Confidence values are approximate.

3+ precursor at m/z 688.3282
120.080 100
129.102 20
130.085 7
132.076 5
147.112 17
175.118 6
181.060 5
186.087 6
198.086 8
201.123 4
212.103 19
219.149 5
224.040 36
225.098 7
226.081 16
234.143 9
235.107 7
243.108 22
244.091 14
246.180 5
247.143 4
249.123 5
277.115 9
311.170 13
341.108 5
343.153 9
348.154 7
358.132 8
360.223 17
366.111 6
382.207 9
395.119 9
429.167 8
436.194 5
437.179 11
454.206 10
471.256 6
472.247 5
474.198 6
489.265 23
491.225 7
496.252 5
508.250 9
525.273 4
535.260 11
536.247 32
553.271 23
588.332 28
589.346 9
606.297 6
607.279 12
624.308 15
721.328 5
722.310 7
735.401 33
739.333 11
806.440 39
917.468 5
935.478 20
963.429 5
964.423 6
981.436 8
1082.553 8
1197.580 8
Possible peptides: {"QNPNVANQDFEAFVENVK": "confident"}
Modified residues: none; Chemical formula: C90H135N25O31; Theoretical neutral mass: 2061.9756 Da; Precursor error: -6.2 ppm; Bonds covered: 14 of 17; Measured neutral mass: 2061.963 Da; Residues whose order the peaks leave open: Q1-N2, P3-N4, N7-Q8
Labelled peaks: {"y(1)": 147.11, "y(2)": 246.18, "y(3)": 360.22, "y(4)": 489.27, "y(5)": 588.33, "y(6)": 735.40, "y(7)": 806.44, "y(8)": 935.48, "y(9)": 1082.55, "y(10)": 1197.58, "b(2)": 243.11, "b(4)": 454.21, "b(5)": 553.27, "b(6)": 624.31, "b(9)": 981.44, "y(1)-H2O": 129.10, "y(1)-NH3": 130.09, "y(4)-H2O": 471.26, "y(8)-H2O": 917.47, "b(2)-H2O": 225.10, "b(2)-NH3": 226.08, "b(4)-H2O": 436.19, "b(4)-NH3": 437.18, "b(5)-H2O": 535.26, "b(5)-NH3": 536.25, "b(6)-H2O": 606.30, "b(6)-NH3": 607.28, "b(7)-NH3": 721.33, "b(9)-H2O": 963.43, "a(5)": 525.27, "int(AN)": 186.09, "int(NP)": 212.10, "int(FV-CO)": 219.15, "int(QD)": 244.09, "int(FV)": 247.14, "int(FE-CO)": 249.12, "int(FE)": 277.12, "int(PNV)": 311.17, "int(FEA)": 348.15, "int(NQD)": 358.13, "int(PNVA)": 382.21, "int(PNVAN)": 496.25, "immonium F": 120.08}

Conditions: The proteins were cleaved with trypsin. The spectra come from Orbitrap Exploris 480, and fragmentation was by HCD.